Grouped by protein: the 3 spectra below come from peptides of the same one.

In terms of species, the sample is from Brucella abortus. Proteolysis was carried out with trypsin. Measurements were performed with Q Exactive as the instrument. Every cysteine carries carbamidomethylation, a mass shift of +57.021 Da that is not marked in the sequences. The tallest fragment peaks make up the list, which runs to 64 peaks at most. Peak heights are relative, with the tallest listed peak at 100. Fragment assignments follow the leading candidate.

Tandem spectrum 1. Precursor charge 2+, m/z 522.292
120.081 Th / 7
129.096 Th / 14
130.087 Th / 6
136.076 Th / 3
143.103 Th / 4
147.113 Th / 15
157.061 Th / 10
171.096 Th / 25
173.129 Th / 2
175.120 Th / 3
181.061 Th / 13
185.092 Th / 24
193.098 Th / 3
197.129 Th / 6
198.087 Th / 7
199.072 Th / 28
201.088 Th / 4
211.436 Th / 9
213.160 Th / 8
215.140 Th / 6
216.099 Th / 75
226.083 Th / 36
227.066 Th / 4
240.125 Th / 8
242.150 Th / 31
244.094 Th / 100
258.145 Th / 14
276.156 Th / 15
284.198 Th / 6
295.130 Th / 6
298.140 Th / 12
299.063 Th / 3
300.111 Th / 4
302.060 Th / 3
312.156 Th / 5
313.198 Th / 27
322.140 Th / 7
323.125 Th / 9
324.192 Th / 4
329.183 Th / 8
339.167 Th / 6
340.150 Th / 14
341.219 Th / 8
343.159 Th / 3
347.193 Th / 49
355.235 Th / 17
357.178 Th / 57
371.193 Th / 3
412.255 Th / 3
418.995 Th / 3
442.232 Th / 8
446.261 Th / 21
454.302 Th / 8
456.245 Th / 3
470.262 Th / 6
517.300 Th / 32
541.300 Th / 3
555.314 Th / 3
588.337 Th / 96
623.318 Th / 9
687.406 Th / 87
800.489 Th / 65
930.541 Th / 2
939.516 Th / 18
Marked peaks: 147.113: y1 +K, 276.156: y2 +E, 347.193: y3 +A, 446.261: y4 +V, 517.300: y5 +A, 588.337: y6 +A, 687.406: y7 +V, 800.489: y8 +L, 244.094: b2 +NE, 357.178: b3 +L, 456.245: b4 +V, 130.087: y1-NH3, 258.145: y2-H2O, 226.083: b2-H2O, 227.066: b2-NH3, 339.167: b3-H2O, 340.150: b3-NH3, 216.099: a2, 329.183: a3, 201.088: internal-AE, 213.160: internal-LV, 242.150: internal-VAA, 284.198: internal-LVA, 341.219: internal-VAAV, 355.235: internal-LVAA, 371.193: internal-AVAE
Proposed peptides:
* NELVAAVAEK (99%)

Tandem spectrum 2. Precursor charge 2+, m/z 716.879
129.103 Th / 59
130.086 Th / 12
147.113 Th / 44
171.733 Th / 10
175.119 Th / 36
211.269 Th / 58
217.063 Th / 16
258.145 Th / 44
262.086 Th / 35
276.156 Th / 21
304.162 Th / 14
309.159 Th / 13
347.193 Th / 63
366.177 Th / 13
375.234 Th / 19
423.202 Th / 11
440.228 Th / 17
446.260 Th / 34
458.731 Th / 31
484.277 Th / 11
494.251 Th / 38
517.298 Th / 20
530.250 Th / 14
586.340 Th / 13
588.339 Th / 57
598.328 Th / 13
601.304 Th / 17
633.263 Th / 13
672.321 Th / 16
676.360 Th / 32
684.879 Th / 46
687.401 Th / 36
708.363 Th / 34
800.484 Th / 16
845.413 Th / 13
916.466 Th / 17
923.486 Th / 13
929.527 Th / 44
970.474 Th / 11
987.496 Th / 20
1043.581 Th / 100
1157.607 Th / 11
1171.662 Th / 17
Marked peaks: 147.113: y1 +K, 276.156: y2 +E, 347.193: y3 +A, 446.260: y4 +V, 517.298: y5 +A, 588.339: y6 +A, 687.401: y7 +V, 800.484: y8 +L, 929.527: y9 +E, 1043.581: y10 +N, 1171.662: y11 +K, 586.340: y11 2+, 262.086: b2 +M[+15.9949]N, 633.263: b5 +KNE, 845.413: b7 +LV, 916.466: b8 +A, 458.731: b8 2+, 987.496: b9 +A, 494.251: b9 2+, 1157.607: b11 +VA, 129.103: y1-H2O, 130.086: y1-NH3, 258.145: y2-H2O, 440.228: b4-CH4SO, 970.474: b9-NH3, 684.879: prec-CH4SO 2+, 708.363: prec-NH3 2+
Proposed peptides:
* M[+15.9949]NKNELVAAVAEK (99%)

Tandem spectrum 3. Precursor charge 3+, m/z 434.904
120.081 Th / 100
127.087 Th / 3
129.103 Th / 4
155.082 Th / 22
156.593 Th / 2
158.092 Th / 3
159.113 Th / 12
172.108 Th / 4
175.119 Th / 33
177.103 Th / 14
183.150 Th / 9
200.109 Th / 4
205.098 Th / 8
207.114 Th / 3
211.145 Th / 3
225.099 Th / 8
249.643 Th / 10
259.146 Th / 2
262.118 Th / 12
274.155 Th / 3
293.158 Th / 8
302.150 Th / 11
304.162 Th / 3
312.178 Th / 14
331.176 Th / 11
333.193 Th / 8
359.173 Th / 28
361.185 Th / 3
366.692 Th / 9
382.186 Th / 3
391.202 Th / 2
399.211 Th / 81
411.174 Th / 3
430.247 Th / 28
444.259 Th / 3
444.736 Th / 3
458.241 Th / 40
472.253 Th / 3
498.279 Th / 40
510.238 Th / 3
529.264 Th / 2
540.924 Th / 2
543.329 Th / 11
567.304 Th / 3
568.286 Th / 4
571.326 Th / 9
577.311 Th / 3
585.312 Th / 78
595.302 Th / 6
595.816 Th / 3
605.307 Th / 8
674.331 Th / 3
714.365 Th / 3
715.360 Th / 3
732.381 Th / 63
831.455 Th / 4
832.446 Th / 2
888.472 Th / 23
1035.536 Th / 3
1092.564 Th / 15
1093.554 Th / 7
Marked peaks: 175.119: y1 +R, 312.178: y2 +H, 156.593: y2 2+, 399.211: y3 +S, 200.109: y3 2+, 498.279: y4 +V, 249.643: y4 2+, 585.312: y5 +S, 293.158: y5 2+, 732.381: y6 +F, 366.692: y6 2+, 831.455: y7 +V, 888.472: y8 +G, 444.736: y8 2+, 1035.536: y9 +F, 1092.564: y10 +G, 211.145: b2 +LP, 472.253: b5 +GFG, 571.326: b6 +V, 158.092: y1-NH3, 382.186: y3-NH3, 567.304: y5-H2O, 568.286: y5-NH3, 714.365: y6-H2O, 715.360: y6-NH3, 183.150: a2, 444.259: a5, 543.329: a6, 127.087: internal-PG-CO, 155.082: internal-PG, 177.103: internal-GF-CO, 205.098: internal-GF, 225.099: internal-SH, 262.118: internal-GFG, 302.150: internal-PGF, 359.173: internal-PGFG, 361.185: internal-GFGV, 391.202: internal-GVFS, 458.241: internal-PGFGV, 605.307: internal-PGFGVF, 120.081: F immonium
Proposed peptides:
* LPGFGVFSVSHR (99%)

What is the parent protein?
DNA-binding protein HU (BruAb1_1111, Q57D32).

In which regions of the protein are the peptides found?
MNKNELVAAVAEK (1-13), NELVAAVAEK (4-13), LPGFGVFSVSHR (44-55).

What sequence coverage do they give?
covered=25; length=91 residues; coverage=27%